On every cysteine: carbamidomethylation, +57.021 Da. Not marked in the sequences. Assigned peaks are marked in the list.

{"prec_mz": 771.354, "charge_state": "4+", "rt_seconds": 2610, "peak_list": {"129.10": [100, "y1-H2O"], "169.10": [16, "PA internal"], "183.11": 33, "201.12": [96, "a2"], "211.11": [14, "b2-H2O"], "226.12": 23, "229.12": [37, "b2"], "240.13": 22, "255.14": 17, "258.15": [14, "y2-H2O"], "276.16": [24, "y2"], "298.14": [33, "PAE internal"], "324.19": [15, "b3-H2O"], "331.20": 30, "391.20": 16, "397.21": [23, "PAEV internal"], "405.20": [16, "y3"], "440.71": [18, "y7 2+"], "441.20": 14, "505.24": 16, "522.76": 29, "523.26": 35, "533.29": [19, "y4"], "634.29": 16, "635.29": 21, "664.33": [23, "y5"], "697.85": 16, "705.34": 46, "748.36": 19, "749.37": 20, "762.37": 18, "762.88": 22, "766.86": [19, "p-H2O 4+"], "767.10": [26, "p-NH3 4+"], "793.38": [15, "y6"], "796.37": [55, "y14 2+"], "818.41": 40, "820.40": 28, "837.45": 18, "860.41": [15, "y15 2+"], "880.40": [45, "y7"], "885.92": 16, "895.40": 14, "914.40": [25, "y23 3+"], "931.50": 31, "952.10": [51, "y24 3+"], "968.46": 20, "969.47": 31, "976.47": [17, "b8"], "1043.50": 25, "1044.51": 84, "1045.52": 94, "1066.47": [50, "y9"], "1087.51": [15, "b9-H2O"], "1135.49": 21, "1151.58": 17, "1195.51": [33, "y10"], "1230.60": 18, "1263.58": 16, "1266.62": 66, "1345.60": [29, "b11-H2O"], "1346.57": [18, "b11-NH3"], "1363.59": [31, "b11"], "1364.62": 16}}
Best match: EVLAYREDEEEKPAEVEGESEMKEEK
Conf.: 99%
Molecular formula: C129H204N32O53S; Calculated mass: 3081.3972 Da; Explained intensity: 48%; Backbone bonds with an ion: 13 of 25; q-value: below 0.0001; Protein's organism: Toxoplasma gondii; Residues the ladder does not order: E1-V2, A4-D8, P13-V16, G18-E19, E25-K26

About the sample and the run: The analysed material came from Toxoplasma gondii ME49. Sample details: strain: ME49; extract: in-gel tryptic digest. The peptides result from digestion with trypsin. Run on Orbitrap Eclipse.